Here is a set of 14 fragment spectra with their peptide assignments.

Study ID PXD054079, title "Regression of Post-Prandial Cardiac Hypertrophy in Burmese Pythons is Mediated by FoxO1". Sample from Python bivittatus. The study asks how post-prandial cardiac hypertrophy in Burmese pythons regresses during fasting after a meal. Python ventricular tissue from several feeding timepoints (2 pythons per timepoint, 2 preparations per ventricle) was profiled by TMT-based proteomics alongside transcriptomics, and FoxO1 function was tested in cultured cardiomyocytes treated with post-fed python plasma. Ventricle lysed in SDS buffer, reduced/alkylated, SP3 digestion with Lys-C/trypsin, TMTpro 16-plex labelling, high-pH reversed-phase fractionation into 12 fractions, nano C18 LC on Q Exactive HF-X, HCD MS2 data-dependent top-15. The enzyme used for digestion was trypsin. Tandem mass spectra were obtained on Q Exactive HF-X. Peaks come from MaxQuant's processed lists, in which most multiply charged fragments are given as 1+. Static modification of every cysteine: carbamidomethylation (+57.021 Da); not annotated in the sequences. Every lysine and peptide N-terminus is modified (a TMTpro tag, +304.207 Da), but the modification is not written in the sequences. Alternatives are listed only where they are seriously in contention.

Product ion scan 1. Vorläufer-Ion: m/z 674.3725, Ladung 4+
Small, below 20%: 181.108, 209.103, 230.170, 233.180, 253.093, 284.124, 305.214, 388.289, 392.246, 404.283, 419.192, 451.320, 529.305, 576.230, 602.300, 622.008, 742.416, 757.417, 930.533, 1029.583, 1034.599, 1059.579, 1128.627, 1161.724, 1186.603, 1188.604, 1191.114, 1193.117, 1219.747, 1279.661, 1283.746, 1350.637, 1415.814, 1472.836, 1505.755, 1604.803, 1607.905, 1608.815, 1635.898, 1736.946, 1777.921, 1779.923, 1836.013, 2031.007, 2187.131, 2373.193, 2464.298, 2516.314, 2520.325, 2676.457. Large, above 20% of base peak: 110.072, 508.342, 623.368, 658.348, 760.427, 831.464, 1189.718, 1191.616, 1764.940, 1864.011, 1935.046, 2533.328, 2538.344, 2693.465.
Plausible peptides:
1) SHEVKPEGYEVAHDGK (very strong, 99%)
Precursor neutral mass: 2693.461 Da
Marked peaks: imm(H) at 110.072, int(AH-CO) at 181.108, int(AH) at 209.103, int(HD) at 253.093, int(PEG) at 284.124, whole tag at 305.214, b1 at 392.246, y1 at 451.320, y2 at 508.342, b2 at 529.305, int(PEGYE) at 576.230, b11^3+ at 622.008, y3 at 623.368, b3 at 658.348, y4-H2O at 742.416, b4 at 757.417, y4 at 760.427, y5 at 831.464, y6 at 930.533, y7 at 1059.579, a5 at 1161.724, b5 at 1189.718, y9 at 1279.661, b7 at 1415.814, b8 at 1472.836, y11 at 1505.755, a9 at 1607.905, b9 at 1635.898, a10 at 1736.946, b10 at 1764.940, a11 at 1836.013, b11 at 1864.011, b12 at 1935.046, b14 at 2187.131

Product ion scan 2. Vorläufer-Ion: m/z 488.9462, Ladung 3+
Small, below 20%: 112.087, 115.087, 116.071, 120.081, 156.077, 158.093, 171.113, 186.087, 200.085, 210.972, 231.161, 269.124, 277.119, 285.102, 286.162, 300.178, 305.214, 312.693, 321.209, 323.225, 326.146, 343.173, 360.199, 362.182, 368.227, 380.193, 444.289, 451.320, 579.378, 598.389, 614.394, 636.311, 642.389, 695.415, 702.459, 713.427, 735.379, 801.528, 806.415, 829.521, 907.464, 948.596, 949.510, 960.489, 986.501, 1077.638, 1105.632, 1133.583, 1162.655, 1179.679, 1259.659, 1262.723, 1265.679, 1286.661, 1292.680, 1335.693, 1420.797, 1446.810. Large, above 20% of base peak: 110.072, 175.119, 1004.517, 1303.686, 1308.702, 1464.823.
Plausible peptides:
1) RPTAVFEGQR (very strong, 99%)
Precursor neutral mass: 1463.817 Da
Marked peaks: imm(R-NH3) at 112.087, imm(F) at 120.081, y1-NH3 at 158.093, y1 at 175.119, b1^2+ at 231.161, whole tag at 305.214, b3-H2O^2+ at 321.209, y3-NH3 at 343.173, y3 at 360.199, y5 at 636.311, b3-NH3 at 642.389, b4-NH3 at 713.427, y6 at 735.379, a5 at 801.528, y7 at 806.415, b5 at 829.521, y8 at 907.464, y9-H2O at 986.501, y9 at 1004.517, a7 at 1077.638, b7 at 1105.632, b8 at 1162.655, prec at 1464.823

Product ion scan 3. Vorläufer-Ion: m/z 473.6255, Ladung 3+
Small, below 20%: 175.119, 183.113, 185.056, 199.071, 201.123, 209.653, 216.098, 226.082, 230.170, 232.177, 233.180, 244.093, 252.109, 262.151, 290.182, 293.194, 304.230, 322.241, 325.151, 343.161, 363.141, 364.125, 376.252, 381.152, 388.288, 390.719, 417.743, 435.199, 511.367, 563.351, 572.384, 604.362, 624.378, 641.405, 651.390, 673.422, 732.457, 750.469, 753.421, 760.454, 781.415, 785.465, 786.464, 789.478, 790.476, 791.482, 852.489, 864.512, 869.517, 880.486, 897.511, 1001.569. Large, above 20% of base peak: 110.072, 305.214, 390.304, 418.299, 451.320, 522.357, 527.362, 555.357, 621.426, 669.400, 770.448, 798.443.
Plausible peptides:
1) IHNEVAK (very strong, 99%)
Precursor neutral mass: 1417.855 Da
Marked peaks: imm(H) at 110.072, int(NE-CO) at 216.098, int(NE-H2O) at 226.082, int(NE) at 244.093, int(HN) at 252.109, whole tag at 305.214, int(NEV-H2O) at 325.151, int(NEV) at 343.161, int(HNE-H2O) at 363.141, int(HNE) at 381.152, a1 at 390.304, b4-H2O^2+ at 390.719, b1 at 418.299, y1 at 451.320, y2 at 522.357, a2 at 527.362, b2 at 555.357, y3 at 621.426, a3 at 641.405, b3-H2O at 651.390, b3 at 669.400, y4-H2O at 732.457, y4 at 750.469, a4 at 770.448, b4-NH3 at 781.415, b4 at 798.443, y5 at 864.512, a5 at 869.517, b5-NH3 at 880.486, b5 at 897.511, y6 at 1001.569

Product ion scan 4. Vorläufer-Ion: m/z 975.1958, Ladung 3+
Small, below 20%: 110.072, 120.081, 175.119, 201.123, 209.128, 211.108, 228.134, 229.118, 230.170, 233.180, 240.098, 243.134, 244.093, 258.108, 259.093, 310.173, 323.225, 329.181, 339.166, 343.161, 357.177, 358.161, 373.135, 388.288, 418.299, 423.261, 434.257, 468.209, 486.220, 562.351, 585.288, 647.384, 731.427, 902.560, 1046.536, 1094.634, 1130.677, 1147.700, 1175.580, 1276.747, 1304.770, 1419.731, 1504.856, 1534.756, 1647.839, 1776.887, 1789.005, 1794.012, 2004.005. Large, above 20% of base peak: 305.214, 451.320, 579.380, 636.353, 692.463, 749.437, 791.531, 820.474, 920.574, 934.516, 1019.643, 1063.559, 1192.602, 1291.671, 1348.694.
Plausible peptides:
1) ETTLANEEVGADLEQVEVLQK (very strong, 99%)
Precursor neutral mass: 2922.566 Da
Marked peaks: int(EV-CO) at 201.123, int(EV-H2O) at 211.108, int(QV) at 228.134, int(EV) at 229.118, int(EQ-H2O) at 240.098, int(LE) at 243.134, int(NE) at 244.093, int(EQ) at 258.108, int(EE) at 259.093, whole tag at 305.214, int(EQV-H2O) at 339.166, int(VGAD) at 343.161, int(EQV) at 357.177, int(EEV) at 358.161, int(NEE) at 373.135, b1 at 434.257, y1 at 451.320, int(DLEQ) at 486.220, y2-NH3 at 562.351, y2 at 579.380, b3 at 636.353, y3 at 692.463, b4-H2O at 731.427, b4 at 749.437, y4 at 791.531, b5 at 820.474, y5-H2O at 902.560, y5 at 920.574, b6 at 934.516, y6 at 1019.643, b7-NH3 at 1046.536, b7 at 1063.559, y7-NH3 at 1130.677, y7 at 1147.700, b8-NH3 at 1175.580, b8 at 1192.602, y8 at 1276.747, b9 at 1291.671, b10 at 1348.694, b11 at 1419.731, y10 at 1504.856, b12 at 1534.756, b13 at 1647.839, b14 at 1776.887, b16 at 2004.005

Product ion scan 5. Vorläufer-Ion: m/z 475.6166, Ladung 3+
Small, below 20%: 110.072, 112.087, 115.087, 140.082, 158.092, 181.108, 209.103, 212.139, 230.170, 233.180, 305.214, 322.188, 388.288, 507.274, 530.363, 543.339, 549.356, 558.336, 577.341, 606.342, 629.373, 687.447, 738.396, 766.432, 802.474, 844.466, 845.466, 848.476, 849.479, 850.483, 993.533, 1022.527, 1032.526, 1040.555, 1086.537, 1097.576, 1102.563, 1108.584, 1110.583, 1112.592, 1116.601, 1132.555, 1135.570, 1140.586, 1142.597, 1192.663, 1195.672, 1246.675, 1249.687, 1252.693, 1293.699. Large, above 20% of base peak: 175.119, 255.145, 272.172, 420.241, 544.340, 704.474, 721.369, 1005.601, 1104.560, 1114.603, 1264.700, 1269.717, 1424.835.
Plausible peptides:
1) DSVDKPR (very strong, 99%)
Precursor neutral mass: 1423.828 Da
Marked peaks: imm(R-NH3) at 112.087, y1-NH3 at 158.092, y1 at 175.119, y2-NH3 at 255.145, y2 at 272.172, whole tag at 305.214, b1 at 420.241, b2 at 507.274, b5^2+ at 577.341, b3 at 606.342, y3-NH3 at 687.447, y3 at 704.474, b4 at 721.369, y4-NH3 at 802.474, y6 at 1005.601, prec at 1424.835

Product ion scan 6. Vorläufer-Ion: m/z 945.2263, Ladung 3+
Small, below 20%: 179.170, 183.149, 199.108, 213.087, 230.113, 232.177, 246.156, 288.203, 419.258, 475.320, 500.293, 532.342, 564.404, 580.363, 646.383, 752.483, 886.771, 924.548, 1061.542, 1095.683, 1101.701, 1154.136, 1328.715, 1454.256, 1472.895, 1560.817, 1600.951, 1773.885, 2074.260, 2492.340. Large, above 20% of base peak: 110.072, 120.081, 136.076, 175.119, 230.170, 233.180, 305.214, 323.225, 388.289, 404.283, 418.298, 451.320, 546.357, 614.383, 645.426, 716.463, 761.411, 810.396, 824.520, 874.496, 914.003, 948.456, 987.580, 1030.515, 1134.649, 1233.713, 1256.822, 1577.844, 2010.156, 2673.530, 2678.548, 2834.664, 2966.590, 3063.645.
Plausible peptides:
1) NLNDLLFVQTDKPIYK (very strong, 99%)
Precursor neutral mass: 2832.657 Da
Marked peaks: imm(F) at 120.081, imm(Y) at 136.076, whole tag at 305.214, b1 at 419.258, y1 at 451.320, b2 at 532.342, y2 at 614.383, b3 at 646.383, b4 at 761.411, y4 at 824.520, b5 at 874.496, b6 at 987.580, b7 at 1134.649, b8 at 1233.713, y5 at 1256.822, y7 at 1472.895, b11-NH3 at 1560.817, b11 at 1577.844, y8 at 1600.951, b12 at 2010.156

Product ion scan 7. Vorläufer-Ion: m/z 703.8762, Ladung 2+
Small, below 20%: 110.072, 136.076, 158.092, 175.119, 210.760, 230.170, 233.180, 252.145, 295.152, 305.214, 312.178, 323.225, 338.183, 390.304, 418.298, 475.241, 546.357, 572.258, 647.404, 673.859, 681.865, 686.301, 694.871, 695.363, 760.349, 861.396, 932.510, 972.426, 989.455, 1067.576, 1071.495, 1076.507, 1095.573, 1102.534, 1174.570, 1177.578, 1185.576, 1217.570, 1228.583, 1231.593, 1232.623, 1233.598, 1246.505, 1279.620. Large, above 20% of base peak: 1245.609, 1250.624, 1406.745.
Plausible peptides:
1) LQTGNNYHR (very strong, 99%)
Precursor neutral mass: 1405.738 Da
Marked peaks: imm(H) at 110.072, imm(Y) at 136.076, y1-NH3 at 158.092, y1 at 175.119, whole tag at 305.214, y2 at 312.178, a1 at 390.304, b1 at 418.298, y3 at 475.241, b2 at 546.357, y4-NH3 at 572.258, b3 at 647.404, y5-NH3 at 686.301, prec-H2O^2+ at 694.871, prec-NH3^2+ at 695.363, y6 at 760.349, y7 at 861.396, b6 at 932.510, y8-NH3 at 972.426, y8 at 989.455, a7 at 1067.576, b7 at 1095.573, b8 at 1232.623, prec at 1406.745

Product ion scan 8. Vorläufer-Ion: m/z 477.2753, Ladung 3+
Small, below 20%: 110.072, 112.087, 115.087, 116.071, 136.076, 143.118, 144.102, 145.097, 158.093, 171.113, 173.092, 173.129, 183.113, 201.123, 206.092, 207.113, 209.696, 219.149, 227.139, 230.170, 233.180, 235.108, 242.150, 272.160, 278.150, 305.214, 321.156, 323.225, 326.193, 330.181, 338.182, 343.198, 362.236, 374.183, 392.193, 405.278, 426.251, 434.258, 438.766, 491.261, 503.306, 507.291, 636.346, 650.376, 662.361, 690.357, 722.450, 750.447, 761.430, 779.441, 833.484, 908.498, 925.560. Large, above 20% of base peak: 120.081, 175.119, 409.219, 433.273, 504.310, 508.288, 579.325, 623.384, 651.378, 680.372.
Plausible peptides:
1) GAAFVTAVAYR (very strong, 99%)
Precursor neutral mass: 1428.804 Da
Marked peaks: imm(R-NH3) at 112.087, imm(F) at 120.081, imm(Y) at 136.076, int(AV-CO) at 143.118, int(TA-CO) at 145.097, y1-NH3 at 158.093, int(AV) at 171.113, int(TA) at 173.092, int(VT-CO) at 173.129, y1 at 175.119, int(VT-H2O) at 183.113, int(VT) at 201.123, int(AY-CO) at 207.113, int(AY) at 235.108, int(AVA) at 242.150, int(VTA) at 272.160, whole tag at 305.214, y2-NH3 at 321.156, y2 at 338.182, int(TAVA) at 343.198, b1 at 362.236, y3-NH3 at 392.193, a2 at 405.278, y3 at 409.219, b2 at 433.273, y4-NH3 at 491.261, b3 at 504.310, y4 at 508.288, y5 at 579.325, a4 at 623.384, b4 at 651.378, y6-H2O at 662.361, y6 at 680.372, a5 at 722.450, b5 at 750.447, y7-H2O at 761.430, y7 at 779.441, b6-H2O at 833.484, y8-H2O at 908.498

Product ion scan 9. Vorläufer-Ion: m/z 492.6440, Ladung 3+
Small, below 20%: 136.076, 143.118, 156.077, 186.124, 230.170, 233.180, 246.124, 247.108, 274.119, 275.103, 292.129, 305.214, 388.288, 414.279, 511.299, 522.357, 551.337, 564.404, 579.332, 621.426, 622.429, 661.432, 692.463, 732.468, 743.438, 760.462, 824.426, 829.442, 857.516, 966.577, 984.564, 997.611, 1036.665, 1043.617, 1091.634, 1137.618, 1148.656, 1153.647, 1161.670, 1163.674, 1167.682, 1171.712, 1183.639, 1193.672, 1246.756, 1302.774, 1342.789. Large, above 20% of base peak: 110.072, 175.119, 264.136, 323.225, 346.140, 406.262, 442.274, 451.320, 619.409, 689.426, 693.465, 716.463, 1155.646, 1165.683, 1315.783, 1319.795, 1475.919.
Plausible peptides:
1) RVEAPPAK (very strong, 99%)
Precursor neutral mass: 1474.910 Da
Marked peaks: whole tag at 305.214, y1 at 451.320, y2 at 522.357, y3 at 619.409, a3 at 661.432, b3 at 689.426, y4 at 716.463, a4 at 732.468, b4-NH3 at 743.438, b4 at 760.462, b5 at 857.516, prec at 1475.919

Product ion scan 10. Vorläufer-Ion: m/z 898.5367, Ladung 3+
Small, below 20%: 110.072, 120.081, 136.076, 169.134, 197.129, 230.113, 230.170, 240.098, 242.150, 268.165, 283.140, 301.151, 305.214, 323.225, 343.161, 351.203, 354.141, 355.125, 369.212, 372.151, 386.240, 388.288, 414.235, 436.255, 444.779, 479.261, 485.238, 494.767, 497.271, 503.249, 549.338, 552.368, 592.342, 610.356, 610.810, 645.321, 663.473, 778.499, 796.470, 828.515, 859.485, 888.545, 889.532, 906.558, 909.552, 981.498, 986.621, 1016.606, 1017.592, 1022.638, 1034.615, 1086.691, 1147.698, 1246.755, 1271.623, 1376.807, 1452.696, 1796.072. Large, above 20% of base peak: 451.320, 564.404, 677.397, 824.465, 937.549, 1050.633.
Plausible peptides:
1) MLQFLLPVATQIQQDVIK (very strong, 99%)
Precursor neutral mass: 2692.588 Da
Marked peaks: imm(F) at 120.081, int(PV-CO) at 169.134, int(PV) at 197.129, int(TQ) at 230.113, int(LQ) at 242.150, int(PVA) at 268.165, int(ATQ-H2O) at 283.140, int(ATQ) at 301.151, whole tag at 305.214, int(QDV) at 343.161, int(PVAT) at 369.212, int(QQD) at 372.151, int(ATQI) at 414.235, b1 at 436.255, y5-H2O^2+ at 444.779, y1 at 451.320, int(IQQD) at 485.238, int(PVATQ) at 497.271, b2 at 549.338, y2 at 564.404, int(PVATQI) at 610.356, y3 at 663.473, b3 at 677.397, y4 at 778.499, a4 at 796.470, b4 at 824.465, y5-H2O at 888.545, y5-NH3 at 889.532, y5 at 906.558, a5 at 909.552, b5 at 937.549, y6-H2O at 1016.606, y6-NH3 at 1017.592, a6 at 1022.638, y6 at 1034.615, b6 at 1050.633, b8 at 1246.755, y9 at 1376.807

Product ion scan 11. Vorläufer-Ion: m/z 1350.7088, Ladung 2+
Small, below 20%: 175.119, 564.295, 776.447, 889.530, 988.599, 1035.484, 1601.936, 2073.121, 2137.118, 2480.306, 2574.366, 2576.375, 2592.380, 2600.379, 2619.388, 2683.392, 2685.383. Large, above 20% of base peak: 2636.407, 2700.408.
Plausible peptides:
1) SGDLVIVLTGWRPGSGYTNTM[Oxidation]R (strong, 90%)
Precursor neutral mass: 2699.403 Da
Marked peaks: y1 at 175.119, b3 at 564.295, b5 at 776.447, b6 at 889.530, b7 at 988.599, y10-CH4SO at 1035.484, b12 at 1601.936, y19-CH4SO at 2073.121, y19 at 2137.118, prec at 2700.408

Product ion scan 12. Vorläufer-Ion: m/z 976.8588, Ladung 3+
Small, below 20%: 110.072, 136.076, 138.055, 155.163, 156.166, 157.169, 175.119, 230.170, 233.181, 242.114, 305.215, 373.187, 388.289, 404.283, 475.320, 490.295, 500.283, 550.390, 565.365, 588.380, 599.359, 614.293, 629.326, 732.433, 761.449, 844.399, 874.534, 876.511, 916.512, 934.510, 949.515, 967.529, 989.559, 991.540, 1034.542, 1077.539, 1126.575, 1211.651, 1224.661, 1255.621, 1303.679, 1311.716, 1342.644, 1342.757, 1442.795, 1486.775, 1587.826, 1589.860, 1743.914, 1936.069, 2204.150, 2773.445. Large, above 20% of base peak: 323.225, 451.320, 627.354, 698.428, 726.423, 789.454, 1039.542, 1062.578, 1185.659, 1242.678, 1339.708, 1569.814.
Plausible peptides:
1) GQHVPGSPFQFTVGPLGEGGSHK (very strong, 99%)
Precursor neutral mass: 2927.555 Da
Marked peaks: imm(H) at 110.072, int(PGS) at 242.114, whole tag at 305.215, int(PFQ) at 373.187, y1 at 451.320, b2 at 490.295, y2 at 588.380, a3 at 599.359, int(PGSPFQ) at 614.293, b3 at 627.354, a4 at 698.428, b4 at 726.423, y4 at 732.433, y5 at 789.454, b7-H2O at 949.515, b7 at 967.529, y9 at 1185.659, b9 at 1211.651, y10-H2O at 1224.661, y10 at 1242.678, a10 at 1311.716, b10 at 1339.708, y12 at 1442.795, b11 at 1486.775, b12-H2O at 1569.814, b12 at 1587.826, y13 at 1589.860, b14 at 1743.914

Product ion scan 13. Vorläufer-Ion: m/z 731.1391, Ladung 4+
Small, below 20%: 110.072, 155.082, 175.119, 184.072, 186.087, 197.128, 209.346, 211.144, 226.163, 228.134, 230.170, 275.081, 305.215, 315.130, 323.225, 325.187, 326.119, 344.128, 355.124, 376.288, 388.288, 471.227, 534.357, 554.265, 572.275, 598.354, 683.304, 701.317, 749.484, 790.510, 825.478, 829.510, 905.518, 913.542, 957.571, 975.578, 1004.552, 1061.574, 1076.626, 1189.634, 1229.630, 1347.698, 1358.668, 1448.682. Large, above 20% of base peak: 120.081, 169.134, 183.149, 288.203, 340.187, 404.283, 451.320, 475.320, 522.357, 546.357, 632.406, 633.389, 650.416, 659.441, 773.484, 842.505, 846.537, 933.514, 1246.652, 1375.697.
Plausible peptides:
1) VAAINCAGQGEPIEMTEPVQAK (very strong, 99%)
Precursor neutral mass: 2920.527 Da
Marked peaks: int(PV-CO) at 169.134, int(PI-CO) at 183.149, int(GQ) at 186.087, int(PV) at 197.128, int(PI) at 211.144, y1^2+ at 226.163, int(IN) at 228.134, int(NC) at 275.081, whole tag at 305.215, int(QGE) at 315.130, int(PVQ) at 325.187, int(EPI) at 340.187, a1 at 376.288, b1 at 404.283, y1 at 451.320, int(PIEM) at 471.227, b2 at 475.320, y2 at 522.357, b3 at 546.357, int(PIEMT) at 572.275, y3-H2O at 632.406, y3-NH3 at 633.389, y3 at 650.416, b4 at 659.441, int(PIEMTE) at 701.317, y4 at 749.484, b5 at 773.484, y5-NH3 at 829.510, y5 at 846.537, a6 at 905.518, b6 at 933.514, y6-H2O at 957.571, y6 at 975.578, b7 at 1004.552, b8 at 1061.574, y7 at 1076.626, b9 at 1189.634, b10-NH3 at 1229.630, b10 at 1246.652, a11 at 1347.698, b11-NH3 at 1358.668, b11 at 1375.697

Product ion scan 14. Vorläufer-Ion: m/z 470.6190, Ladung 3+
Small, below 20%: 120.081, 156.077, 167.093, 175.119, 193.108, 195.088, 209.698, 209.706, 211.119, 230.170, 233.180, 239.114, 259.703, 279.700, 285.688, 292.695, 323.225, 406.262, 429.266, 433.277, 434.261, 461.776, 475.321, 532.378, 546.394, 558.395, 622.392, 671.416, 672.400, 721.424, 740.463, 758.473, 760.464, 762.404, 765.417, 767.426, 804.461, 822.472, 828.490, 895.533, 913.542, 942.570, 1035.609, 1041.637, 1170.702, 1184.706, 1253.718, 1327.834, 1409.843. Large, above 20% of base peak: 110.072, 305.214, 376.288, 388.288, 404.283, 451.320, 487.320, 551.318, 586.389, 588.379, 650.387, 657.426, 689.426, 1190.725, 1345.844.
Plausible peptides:
1) VM[Oxidation]VATHK (very strong, 99%)
Precursor neutral mass: 1408.835 Da
Marked peaks: imm(H) at 110.072, int(TH-CO) at 211.119, int(TH) at 239.114, whole tag at 305.214, a1 at 376.288, b1 at 404.283, y1 at 451.320, b2-CH4SO at 487.320, b2 at 551.318, b3-CH4SO at 586.389, y2 at 588.379, a3 at 622.392, b3 at 650.387, b4-CH4SO at 657.426, y3-H2O at 671.416, y3-NH3 at 672.400, y3 at 689.426, b4 at 721.424, b5-CH4SO at 758.473, y4 at 760.464, b5-H2O at 804.461, b5 at 822.472, b6-CH4SO at 895.533, y6-CH4SO at 942.570, prec at 1409.843